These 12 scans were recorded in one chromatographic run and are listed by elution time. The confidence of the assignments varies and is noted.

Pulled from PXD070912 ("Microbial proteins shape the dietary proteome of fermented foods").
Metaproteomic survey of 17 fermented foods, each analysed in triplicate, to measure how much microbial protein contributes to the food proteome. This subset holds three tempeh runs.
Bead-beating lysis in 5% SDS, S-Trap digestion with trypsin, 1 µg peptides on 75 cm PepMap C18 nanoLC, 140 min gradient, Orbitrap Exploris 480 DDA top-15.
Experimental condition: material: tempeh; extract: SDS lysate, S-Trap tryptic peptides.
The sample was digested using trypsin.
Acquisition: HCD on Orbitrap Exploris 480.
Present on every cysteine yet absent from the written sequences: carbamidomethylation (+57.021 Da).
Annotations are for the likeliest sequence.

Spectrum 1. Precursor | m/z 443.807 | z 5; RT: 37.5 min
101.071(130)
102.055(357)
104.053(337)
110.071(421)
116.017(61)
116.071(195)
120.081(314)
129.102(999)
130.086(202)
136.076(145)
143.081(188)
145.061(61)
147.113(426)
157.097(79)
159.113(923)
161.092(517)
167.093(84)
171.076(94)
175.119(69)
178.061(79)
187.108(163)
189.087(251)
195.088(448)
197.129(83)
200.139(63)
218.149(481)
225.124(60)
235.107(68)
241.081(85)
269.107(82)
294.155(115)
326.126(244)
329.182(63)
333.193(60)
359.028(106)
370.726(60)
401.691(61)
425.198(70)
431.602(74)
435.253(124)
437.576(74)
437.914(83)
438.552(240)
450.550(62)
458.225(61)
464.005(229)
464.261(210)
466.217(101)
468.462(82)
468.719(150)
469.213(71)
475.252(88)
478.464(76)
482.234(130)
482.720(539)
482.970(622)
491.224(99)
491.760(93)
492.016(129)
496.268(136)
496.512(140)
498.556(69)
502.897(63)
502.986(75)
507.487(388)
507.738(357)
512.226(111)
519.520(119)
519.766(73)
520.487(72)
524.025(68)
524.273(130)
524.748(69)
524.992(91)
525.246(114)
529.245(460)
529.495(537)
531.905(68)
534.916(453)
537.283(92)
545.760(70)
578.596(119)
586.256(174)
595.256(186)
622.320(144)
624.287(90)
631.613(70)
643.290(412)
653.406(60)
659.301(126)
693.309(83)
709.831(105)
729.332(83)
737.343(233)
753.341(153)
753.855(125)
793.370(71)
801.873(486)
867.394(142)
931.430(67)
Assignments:
  101.071 imm. Q
  102.055 imm. E
  104.053 imm. M
  110.071 imm. H
  120.081 imm. F
  129.102 y1-18
  130.086 y1-17
  147.113 y1
  161.092 a2
  171.076 b2-18
  189.087 b2
  200.139 y2-18
  218.149 y2
  294.155 int VGH
  326.126 int GHM
  329.182 y3-18
  425.198 int VGHM
  458.225 y4-17
  466.217 y8^2
  475.252 y4
  482.234 b5
  531.905 b15^3
  534.916 y14^3
  578.596 y15^3
  586.256 y10-18^2
  595.256 y10^2
  622.320 y5
  624.287 y16^3
  643.290 y17^3
  659.301 y11^2
  709.831 y12^2
  737.343 y6
  753.341 y13^2
  793.370 y14-17^2
  801.873 y14^2
  867.394 y15^2
  931.430 y8
Suggested sequence: TSVGHMPSTKEEGHDFQEAK
P(correct): 99%
Lower-ranked matches: none
Share of listed intensity explained: 46%

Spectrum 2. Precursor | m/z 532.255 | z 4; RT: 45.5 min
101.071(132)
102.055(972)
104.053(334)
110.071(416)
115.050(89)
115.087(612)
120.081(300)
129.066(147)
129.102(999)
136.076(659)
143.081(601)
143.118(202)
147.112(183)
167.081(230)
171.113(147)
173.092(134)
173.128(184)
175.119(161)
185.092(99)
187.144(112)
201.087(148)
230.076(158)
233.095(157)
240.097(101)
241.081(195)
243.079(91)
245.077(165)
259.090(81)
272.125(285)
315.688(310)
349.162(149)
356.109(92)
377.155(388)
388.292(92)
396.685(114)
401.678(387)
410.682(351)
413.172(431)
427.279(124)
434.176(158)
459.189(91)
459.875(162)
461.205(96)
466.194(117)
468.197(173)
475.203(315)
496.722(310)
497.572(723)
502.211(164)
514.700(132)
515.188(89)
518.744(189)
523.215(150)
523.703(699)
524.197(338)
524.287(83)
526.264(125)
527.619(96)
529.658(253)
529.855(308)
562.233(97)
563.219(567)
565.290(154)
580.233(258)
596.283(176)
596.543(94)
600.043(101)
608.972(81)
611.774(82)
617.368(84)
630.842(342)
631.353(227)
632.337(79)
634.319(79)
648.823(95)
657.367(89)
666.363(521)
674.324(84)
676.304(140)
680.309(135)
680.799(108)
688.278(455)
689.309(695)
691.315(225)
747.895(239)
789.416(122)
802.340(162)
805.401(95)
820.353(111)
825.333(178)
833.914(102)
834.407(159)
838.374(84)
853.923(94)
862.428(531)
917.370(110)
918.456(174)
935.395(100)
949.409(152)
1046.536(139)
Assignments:
  102.055 imm. E
  104.053 imm. M
  115.087 a2
  129.102 y1-18
  136.076 imm. Y
  143.081 b2
  147.112 y1
  230.076 int GGD
  272.125 b3
  388.292 y3
  617.368 y5
  630.842 y11^2
  657.367 y12-18^2
  666.363 y12^2
  689.309 b14-17^2
  747.895 y13^2
  789.416 y7
  805.401 y14^2
  833.914 y15^2
  853.923 y16-17^2
  862.428 y16^2
  918.456 y8
  1046.536 y9
Suggested sequence: AAEMGGDYATIKEGN[+0.9840]NDLKK
P(correct): 75%
Lower-ranked matches: AAEMGGDYATIKEGNN[+0.9840]DLKK (20%)
Same sequence; the site is what is uncertain.

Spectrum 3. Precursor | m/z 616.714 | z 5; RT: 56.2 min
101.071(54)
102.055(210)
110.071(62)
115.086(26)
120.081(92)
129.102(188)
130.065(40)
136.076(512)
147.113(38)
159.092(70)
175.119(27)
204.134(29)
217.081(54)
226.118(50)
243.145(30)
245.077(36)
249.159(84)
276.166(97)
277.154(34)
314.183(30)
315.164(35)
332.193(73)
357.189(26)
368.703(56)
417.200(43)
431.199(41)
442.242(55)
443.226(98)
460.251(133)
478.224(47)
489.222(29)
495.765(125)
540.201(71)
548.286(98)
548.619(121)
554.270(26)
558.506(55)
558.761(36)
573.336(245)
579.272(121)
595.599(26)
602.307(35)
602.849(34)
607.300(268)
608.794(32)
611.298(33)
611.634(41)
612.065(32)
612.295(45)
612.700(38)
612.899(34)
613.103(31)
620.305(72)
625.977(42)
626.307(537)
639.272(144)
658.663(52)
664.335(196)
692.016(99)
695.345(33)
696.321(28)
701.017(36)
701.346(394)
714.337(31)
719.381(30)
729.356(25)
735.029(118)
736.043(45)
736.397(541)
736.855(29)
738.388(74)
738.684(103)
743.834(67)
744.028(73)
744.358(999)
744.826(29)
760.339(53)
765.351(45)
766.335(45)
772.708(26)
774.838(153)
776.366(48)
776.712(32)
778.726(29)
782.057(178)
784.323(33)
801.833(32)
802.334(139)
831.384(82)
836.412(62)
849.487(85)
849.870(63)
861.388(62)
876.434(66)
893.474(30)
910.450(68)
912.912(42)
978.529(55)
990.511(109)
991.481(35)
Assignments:
  101.071 imm. Q
  102.055 imm. E
  129.102 y1-18
  136.076 imm. Y
  147.113 y1
  204.134 y2
  217.081 int TN[+0.9840]
  226.118 int PQ
  249.159 int IY-28
  277.154 int IY
  314.183 y3-18
  315.164 y3-17
  332.193 y3
  368.703 y6^2
  442.242 y4-18
  443.226 y4-17
  460.251 y4
  489.222 b4
  573.336 y5
  607.300 b15^3
  613.103 p-18^5
  626.307 b16^3
  658.663 b17^3
  701.346 b18^3
  719.381 y6-17
  736.397 y6
  744.358 b19^3
  760.339 b6
  782.057 b20^3
  831.384 b7
  836.412 b21^3
  849.487 y7
  910.450 b15^2
  978.529 y8
  990.511 y17^2
Suggested sequence: CTLNRN[+0.9840]ALRRPSYTN[+0.9840]GPQEIYIQQGK
P(correct): 60%
Lower-ranked matches: CTLN[+0.9840]RNALRRPSYTN[+0.9840]GPQEIYIQQGK (30%)
Same sequence; the site is what is uncertain.

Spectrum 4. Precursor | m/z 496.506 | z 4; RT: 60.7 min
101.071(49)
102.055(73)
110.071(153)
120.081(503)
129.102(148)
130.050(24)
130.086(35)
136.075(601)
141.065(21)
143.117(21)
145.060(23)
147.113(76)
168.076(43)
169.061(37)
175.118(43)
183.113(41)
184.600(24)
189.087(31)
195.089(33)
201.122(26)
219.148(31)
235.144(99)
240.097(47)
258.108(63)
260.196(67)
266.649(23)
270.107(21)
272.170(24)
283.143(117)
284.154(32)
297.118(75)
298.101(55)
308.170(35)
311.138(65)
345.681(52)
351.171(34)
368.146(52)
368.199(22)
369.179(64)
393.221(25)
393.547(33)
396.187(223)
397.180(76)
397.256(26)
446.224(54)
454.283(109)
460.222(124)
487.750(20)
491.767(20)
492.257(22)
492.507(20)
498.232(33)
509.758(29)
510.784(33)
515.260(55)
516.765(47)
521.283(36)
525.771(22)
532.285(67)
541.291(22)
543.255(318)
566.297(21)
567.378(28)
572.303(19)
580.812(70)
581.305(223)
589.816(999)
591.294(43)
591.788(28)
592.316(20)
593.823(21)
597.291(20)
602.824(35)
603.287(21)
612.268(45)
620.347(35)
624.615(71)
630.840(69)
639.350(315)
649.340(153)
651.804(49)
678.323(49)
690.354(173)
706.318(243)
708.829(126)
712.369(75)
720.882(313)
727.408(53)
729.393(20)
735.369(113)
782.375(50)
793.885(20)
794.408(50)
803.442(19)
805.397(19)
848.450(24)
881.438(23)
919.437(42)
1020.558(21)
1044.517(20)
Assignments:
  101.071 a1
  102.055 imm. E
  110.071 imm. H
  120.081 imm. F
  129.102 y1-18
  130.086 y1-17
  136.075 imm. Y
  147.113 y1
  168.076 b2-18
  169.061 b2-17
  195.089 int GH
  260.196 y2
  283.143 int FY-28
  297.118 b3
  308.170 int LGH
  311.138 int FY
  393.547 y10^3
  396.187 b4
  397.256 y3
  498.232 int PRDE
  515.260 a5
  532.285 y9-18^2
  541.291 y9^2
  543.255 b5
  580.812 y10-18^2
  581.305 y10-17^2
  589.816 y10^2
  612.268 int PRDEN
  630.840 y11-17^2
  639.350 y11^2
  651.804 b11^2
  678.323 a6
  706.318 b6
  708.829 b12^2
  712.369 y12-17^2
  720.882 y12^2
  793.885 b14^2
Suggested sequence: QGE[-18.0106]VFYVPRDENLGHLK
P(correct): 80%
Lower-ranked matches: none

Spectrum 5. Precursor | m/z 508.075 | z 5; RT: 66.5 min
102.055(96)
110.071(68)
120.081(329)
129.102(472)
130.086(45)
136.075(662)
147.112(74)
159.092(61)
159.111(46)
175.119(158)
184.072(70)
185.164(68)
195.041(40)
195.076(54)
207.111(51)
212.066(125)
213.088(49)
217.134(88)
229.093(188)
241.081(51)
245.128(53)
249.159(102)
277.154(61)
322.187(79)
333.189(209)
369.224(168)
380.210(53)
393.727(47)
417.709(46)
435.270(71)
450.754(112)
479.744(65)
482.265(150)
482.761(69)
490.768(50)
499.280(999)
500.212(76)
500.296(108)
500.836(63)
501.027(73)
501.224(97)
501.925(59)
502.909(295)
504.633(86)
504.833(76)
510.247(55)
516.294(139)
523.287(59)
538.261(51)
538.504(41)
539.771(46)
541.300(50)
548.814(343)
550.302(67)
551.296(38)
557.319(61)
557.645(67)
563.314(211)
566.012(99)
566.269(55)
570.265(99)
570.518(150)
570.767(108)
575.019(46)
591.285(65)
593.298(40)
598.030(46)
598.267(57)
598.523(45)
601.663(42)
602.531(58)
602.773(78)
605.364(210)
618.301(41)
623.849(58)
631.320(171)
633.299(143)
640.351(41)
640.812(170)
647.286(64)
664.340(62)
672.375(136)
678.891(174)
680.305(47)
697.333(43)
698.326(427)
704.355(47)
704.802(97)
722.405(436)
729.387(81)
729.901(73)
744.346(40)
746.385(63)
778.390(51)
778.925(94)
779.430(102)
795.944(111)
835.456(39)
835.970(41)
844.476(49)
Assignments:
  110.071 imm. H
  129.102 y1-18
  130.086 y1-17
  136.075 imm. Y
  147.112 y1
  523.287 b6-18
  541.300 b6
  557.319 y14^3
  623.849 y10^2
  672.375 y11^2
  704.355 b7
  729.387 y12^2
  778.925 y13^2
  779.430 y13^2+i
  835.456 y14^2
Suggested sequence: IPAGTTYYLVNPHDHQN[+0.9840]LKIIK
P(correct): 55%
Lower-ranked matches: IPAGTTYYLVNPHDHQ[+0.9840]NLKIIK (25%)
Same sequence; the site is what is uncertain.

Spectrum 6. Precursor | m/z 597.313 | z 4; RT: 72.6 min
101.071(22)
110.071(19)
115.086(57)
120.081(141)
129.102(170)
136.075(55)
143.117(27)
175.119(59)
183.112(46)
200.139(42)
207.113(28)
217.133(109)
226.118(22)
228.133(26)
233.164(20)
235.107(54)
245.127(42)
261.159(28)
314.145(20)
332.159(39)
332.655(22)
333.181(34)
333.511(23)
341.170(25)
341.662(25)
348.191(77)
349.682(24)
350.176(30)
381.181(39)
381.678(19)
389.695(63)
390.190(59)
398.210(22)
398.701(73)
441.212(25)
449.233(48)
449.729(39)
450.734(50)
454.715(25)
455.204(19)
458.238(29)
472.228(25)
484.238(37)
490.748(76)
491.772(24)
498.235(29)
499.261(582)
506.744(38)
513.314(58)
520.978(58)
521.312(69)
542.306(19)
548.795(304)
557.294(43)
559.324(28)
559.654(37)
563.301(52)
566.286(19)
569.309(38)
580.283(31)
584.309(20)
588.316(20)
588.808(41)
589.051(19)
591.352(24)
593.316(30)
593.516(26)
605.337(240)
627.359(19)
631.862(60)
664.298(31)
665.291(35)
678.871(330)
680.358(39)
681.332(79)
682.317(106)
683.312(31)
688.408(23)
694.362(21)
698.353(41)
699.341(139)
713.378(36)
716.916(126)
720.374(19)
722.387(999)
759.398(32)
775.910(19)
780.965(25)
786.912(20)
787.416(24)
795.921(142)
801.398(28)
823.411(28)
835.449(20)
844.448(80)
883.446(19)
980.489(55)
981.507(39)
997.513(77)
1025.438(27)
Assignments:
  101.071 a1
  120.081 imm. F
  175.119 y1
  200.139 a2
  207.113 int FS-28
  217.133 int PF-28
  226.118 int PQ
  228.133 b2
  233.164 int FL-28
  235.107 int FS
  245.127 int PF
  261.159 int FL
  332.159 int PFS
  333.181 y8^3
  341.170 b6-18^2
  341.662 b6-17^2
  348.191 int SFL
  350.176 b6^2
  389.695 b7-18^2
  390.190 b7-17^2
  398.701 b7^2
  450.734 y7^2
  490.748 y8-17^2
  499.261 y8^2
  506.744 b9-18^2
  548.795 y9^2
  563.301 y14^3
  580.283 b10-18^2
  584.309 b5
  605.337 y10^2
  678.871 y11^2
  681.332 b6-18
  682.317 b6-17
  699.341 b6
  713.378 y12-18^2
  720.374 y18^3
  722.387 y12^2
  786.912 y13-18^2
  787.416 y13-17^2
  795.921 y13^2
  835.449 y14-18^2
  844.448 y14^2
  980.489 y8-17
  997.513 y8
Suggested sequence: QVKNNN[+0.9840]PFSFLVPPQESQRR
P(correct): 60%
Lower-ranked matches: QVKN[+0.9840]NNPFSFLVPPQESQRR (20%); QVKNN[+0.9840]NPFSFLVPPQESQRR (10%)
Same sequence; the site is what is uncertain.

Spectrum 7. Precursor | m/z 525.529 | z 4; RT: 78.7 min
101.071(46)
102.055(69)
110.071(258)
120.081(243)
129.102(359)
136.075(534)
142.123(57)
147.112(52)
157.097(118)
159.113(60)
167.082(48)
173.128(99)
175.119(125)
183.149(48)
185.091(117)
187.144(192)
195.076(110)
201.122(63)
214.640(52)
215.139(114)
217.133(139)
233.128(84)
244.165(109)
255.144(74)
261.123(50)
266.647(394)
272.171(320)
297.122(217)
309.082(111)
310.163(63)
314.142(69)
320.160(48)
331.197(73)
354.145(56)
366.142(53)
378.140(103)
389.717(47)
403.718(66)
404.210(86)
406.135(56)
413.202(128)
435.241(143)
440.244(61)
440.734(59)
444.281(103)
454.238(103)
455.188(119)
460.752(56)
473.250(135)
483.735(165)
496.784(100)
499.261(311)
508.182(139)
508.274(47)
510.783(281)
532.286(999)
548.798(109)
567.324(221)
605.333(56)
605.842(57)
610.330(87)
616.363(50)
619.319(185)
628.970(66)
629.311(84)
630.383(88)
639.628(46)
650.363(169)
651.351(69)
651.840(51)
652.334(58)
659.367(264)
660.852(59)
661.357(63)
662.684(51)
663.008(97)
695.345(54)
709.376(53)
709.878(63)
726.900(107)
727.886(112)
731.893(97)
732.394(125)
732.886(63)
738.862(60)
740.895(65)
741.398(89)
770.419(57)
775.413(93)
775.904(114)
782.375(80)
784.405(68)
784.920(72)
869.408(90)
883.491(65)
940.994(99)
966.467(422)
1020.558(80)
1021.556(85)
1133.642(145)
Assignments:
  110.071 imm. H
  136.075 imm. Y
  157.097 int PS-28
  167.082 int PS-18
  175.119 y1
  185.091 int PS
  187.144 a2
  215.139 b2
  233.128 int PY-28
  255.144 y2-17
  261.123 int PY
  266.647 y4^2
  272.171 y2
  310.163 y5^2
  483.735 y8^2
  499.261 int LNRN[+0.9840]
  510.783 b9^2
  532.286 y4
  567.324 b10^2
  619.319 y5
  650.363 b12-18^2
  659.367 b12^2
  662.684 y17^3
  731.893 b13-18^2
  732.394 b13-18^2+i
  740.895 b13^2
  741.398 b13^2+i
  770.419 b7
  775.413 b14-18^2
  775.904 b14-17^2
  782.375 y6
  869.408 y7
  883.491 b8
  966.467 y8
  1020.558 b9
  1021.556 b9+i
  1133.642 b10
Suggested sequence: LTLNRN[+0.9840]GLHLPSYSPYPR
P(correct): 80%
Lower-ranked matches: LTLN[+0.9840]RNGLHLPSYSPYPR (15%)
Same sequence; the site is what is uncertain.

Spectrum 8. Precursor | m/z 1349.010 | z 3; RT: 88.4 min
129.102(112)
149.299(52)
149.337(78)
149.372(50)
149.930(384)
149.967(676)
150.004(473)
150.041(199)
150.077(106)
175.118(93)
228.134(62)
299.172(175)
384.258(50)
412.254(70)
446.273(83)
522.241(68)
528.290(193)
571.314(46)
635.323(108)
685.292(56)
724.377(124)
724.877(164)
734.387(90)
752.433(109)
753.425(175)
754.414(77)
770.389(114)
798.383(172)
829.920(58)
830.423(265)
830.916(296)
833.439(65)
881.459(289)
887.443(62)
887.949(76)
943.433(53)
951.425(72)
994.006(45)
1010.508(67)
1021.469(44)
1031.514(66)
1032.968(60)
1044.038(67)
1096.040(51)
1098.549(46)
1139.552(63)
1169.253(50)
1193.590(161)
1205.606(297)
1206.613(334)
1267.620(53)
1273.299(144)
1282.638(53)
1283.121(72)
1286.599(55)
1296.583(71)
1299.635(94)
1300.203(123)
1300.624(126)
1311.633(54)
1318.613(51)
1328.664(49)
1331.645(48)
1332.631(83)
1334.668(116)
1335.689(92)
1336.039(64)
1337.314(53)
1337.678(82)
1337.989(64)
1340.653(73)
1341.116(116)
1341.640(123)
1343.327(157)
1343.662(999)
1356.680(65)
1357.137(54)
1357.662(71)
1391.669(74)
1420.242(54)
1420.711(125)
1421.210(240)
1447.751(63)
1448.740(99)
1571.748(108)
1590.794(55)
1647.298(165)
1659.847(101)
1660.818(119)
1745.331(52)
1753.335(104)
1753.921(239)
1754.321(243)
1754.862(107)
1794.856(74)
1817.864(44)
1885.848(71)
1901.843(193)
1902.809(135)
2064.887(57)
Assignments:
  175.118 y1
  228.134 b2
  299.172 b3
  412.254 b4
  446.273 y4
  724.377 y13^2
  724.877 y13^2+i
  752.433 b7
  830.423 y15^2
  833.439 y8
  887.443 y16^2
  887.949 y16^2+i
  1193.590 b21^2
  1205.606 y11
  1206.613 y11+i
  1273.299 y34^3
  1282.638 y23^2
  1299.635 b23^2
  1335.689 b12-17
  1343.327 p-17^3
  1420.711 b25^2
  1421.210 b25^2+i
  1447.751 y13
  1647.298 y29^2
  1659.847 y15
  1753.335 y31^2
Suggested sequence: LNALKPDN[+0.9840]RIESEGGFIETWNPN[+0.9840]NKPFQCAGVALSR
P(correct): 35%
Lower-ranked matches: LNALKPDNRIESEGGFIETWN[+0.9840]PN[+0.9840]NKPFQCAGVALSR (35%)
Same sequence; the site is what is uncertain.

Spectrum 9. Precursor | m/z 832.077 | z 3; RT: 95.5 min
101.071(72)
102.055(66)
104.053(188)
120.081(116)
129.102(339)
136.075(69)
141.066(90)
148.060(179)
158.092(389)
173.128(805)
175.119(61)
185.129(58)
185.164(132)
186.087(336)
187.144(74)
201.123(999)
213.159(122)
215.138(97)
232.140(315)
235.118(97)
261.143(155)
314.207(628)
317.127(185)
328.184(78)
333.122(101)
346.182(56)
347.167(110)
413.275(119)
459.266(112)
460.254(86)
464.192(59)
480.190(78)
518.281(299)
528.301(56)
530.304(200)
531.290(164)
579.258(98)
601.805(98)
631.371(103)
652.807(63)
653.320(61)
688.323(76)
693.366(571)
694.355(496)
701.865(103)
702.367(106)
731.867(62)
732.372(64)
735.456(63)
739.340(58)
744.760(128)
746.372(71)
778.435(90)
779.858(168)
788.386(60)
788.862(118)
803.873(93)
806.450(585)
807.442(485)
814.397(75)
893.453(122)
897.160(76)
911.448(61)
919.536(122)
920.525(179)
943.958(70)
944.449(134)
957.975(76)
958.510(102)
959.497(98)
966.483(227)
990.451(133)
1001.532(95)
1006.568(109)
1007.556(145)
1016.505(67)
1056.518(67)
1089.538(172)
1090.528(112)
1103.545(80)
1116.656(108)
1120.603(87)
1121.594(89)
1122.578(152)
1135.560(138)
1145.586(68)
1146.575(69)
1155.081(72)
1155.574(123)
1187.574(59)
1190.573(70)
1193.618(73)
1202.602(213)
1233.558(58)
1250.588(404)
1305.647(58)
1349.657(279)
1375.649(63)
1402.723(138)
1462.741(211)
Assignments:
  104.053 imm. M
  120.081 imm. F
  136.075 imm. Y
  158.092 a2
  175.119 y1
  186.087 b2
  232.140 y2
  314.207 int SII
  317.127 b3
  347.167 y3
  460.254 y4
  464.192 b4
  531.290 y5
  694.355 y6
  701.865 y13-18^2
  702.367 y13-17^2
  807.442 y7
  920.525 y8
  957.975 y17-17^2
  966.483 y17^2
  1007.556 y9
  1089.538 y19^2
  1122.578 y10
  1146.575 y20-17^2
  1155.081 y20^2
  1155.574 y20^2+i
  1187.574 b10
  1190.573 y21^2
  1193.618 y11
  1402.723 y13-18
Suggested sequence: NAMFVPHYNLNAN[+0.9840]SIIYALN[+0.9840]GR
P(correct): 60%
Lower-ranked matches: NAMFVPHYNLN[+0.9840]AN[+0.9840]SIIYALNGR (10%)
Same sequence; the site is what is uncertain.

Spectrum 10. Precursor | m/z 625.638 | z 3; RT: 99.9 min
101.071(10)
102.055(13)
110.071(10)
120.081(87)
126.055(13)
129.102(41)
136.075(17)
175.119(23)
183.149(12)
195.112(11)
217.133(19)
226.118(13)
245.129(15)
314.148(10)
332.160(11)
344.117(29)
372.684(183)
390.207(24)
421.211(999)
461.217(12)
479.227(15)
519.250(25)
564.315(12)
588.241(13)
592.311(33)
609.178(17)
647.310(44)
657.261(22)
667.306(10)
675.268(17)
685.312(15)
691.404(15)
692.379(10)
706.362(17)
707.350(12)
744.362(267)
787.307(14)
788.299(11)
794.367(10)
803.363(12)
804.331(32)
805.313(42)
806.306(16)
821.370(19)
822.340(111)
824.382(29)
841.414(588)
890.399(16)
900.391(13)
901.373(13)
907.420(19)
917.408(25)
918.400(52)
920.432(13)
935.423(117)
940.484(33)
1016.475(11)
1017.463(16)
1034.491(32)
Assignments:
  101.071 imm. Q
  102.055 imm. E
  120.081 imm. F
  175.119 y1
  195.112 int PP
  217.133 int PF-28
  226.118 int PQ
  245.129 int PF
  314.148 int PFS-18
  332.160 int PFS
  344.117 b3
  372.684 y6^2
  390.207 y3
  421.211 y7^2
  479.227 int PFSF
  519.250 y4
  588.241 b5
  592.311 y10-17^2
  647.310 y5
  657.261 b6-18
  667.306 int PPQESQ
  675.268 b6
  744.362 y6
  804.331 b7-18
  805.313 b7-17
  822.340 b7
  824.382 y7-17
  841.414 y7
  917.408 b8-18
  918.400 b8-17
  935.423 b8
  940.484 y8
  1016.475 b9-18
  1017.463 b9-17
  1034.491 b9
Suggested sequence: NN[+0.9840]NPFSFLVPPQESQR
P(correct): 45%
Lower-ranked matches: N[+0.9840]NNPFSFLVPPQESQR (25%); NNN[+0.9840]PFSFLVPPQESQR (25%)
Same sequence; the site is what is uncertain.

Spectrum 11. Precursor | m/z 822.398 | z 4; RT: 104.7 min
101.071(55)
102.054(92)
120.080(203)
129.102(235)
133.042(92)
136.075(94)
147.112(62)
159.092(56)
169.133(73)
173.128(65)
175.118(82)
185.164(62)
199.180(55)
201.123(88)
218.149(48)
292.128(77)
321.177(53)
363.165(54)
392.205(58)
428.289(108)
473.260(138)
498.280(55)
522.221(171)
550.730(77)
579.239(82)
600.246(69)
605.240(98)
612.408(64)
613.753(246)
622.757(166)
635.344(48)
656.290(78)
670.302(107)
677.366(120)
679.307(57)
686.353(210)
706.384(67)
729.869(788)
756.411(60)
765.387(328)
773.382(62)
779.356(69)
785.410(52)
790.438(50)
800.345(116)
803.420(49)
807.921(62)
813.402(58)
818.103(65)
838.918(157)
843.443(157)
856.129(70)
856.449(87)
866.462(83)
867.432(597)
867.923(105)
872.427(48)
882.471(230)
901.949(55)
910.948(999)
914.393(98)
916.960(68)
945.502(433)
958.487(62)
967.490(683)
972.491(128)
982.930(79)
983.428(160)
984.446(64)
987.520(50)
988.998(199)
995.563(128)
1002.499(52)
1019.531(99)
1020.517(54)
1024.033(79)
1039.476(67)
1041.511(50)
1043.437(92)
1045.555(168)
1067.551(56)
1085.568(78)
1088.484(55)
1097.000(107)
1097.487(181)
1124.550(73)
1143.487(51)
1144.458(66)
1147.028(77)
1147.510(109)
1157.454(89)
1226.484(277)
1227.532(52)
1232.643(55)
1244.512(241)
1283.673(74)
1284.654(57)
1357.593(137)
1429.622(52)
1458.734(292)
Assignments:
  101.071 imm. Q
  102.054 imm. E
  129.102 y1-18
  133.042 imm. C(cam)
  136.075 imm. Y
  147.112 y1
  159.092 imm. W
  321.177 y3
  613.753 y10-17^2
  686.353 b6
  765.387 b7-18
  882.471 b8
  982.930 y16^2
  983.428 y16^2+i
  995.563 b9
  1039.476 y17^2
  1088.484 y18-17^2
  1097.000 y18^2
  1144.458 y9
  1226.484 y10-17
  1429.622 y11
Suggested sequence: TPLM[+15.9949]QVPVLVDLNGNHLWVN[+0.9840]CEQQYSSK
P(correct): 30%
Lower-ranked matches: TPLM[+15.9949]QVPVLVDLNGNHLWVNCEQ[+0.9840]QYSSK (20%); TPLM[+15.9949]QVPVLVDLN[+0.9840]GNHLWVNCEQQYSSK (15%); TPLM[+15.9949]QVPVLVDLNGNHLWVNCEQQ[+0.9840]YSSK (15%)
Same sequence; the site is what is uncertain.

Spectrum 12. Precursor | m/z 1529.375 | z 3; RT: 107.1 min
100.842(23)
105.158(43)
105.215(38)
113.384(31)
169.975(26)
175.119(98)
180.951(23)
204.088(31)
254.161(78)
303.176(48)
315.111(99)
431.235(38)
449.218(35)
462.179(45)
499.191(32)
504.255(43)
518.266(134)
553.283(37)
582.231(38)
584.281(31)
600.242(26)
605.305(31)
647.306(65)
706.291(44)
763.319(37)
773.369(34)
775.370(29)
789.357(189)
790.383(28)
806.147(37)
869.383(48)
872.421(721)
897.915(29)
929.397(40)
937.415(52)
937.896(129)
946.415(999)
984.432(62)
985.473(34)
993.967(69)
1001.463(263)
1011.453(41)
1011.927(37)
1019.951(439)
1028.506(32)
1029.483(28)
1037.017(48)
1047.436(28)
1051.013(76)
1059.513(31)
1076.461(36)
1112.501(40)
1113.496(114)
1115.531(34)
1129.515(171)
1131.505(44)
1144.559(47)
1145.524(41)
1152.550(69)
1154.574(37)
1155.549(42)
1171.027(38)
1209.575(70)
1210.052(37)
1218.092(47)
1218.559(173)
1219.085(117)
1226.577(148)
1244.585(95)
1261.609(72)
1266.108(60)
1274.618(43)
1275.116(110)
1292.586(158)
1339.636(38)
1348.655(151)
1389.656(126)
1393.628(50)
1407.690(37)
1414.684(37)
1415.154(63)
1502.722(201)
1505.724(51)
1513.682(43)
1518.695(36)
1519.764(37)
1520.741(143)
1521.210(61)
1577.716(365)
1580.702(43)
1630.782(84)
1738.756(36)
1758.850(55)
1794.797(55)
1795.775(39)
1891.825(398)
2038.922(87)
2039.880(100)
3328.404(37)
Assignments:
  175.119 y1
  254.161 b2
  303.176 y2
  315.111 int PGC
  431.235 y3
  449.218 int IFGM
  462.179 int FPGC
  504.255 b4
  518.266 y4
  600.242 int PGCPST
  605.305 b5
  647.306 y5
  775.370 y6
  789.357 y13^2
  869.383 y14^2
  872.421 y7
  937.415 y16-18^2
  937.896 y16-17^2
  946.415 y16^2
  984.432 y8-17
  993.967 b18^2
  1001.463 y8
  1019.951 y17^2
  1112.501 y9-17
  1113.496 b10
  1115.531 b20-17^2
  1129.515 y9
  1152.550 b21^2
  1226.577 b11
  1266.108 b23-17^2
  1274.618 b23^2
  1275.116 b23^2+i
  1292.586 y10
  1339.636 b24-17^2
  1389.656 b12
  1393.628 y11
  1502.722 b13
  1577.716 y13
  1630.782 b14
  1758.850 b15
  1891.825 y16
Suggested sequence: RPSYTN[-17.0265]GPQEIYIQQGNGIFGMIFPGCPSTYQEPQESQQR
P(correct): 50%
Lower-ranked matches: RPSYTNGPQ[-17.0265]EIYIQQGNGIFGMIFPGCPSTYQEPQESQQR (20%)
Same sequence; the site is what is uncertain.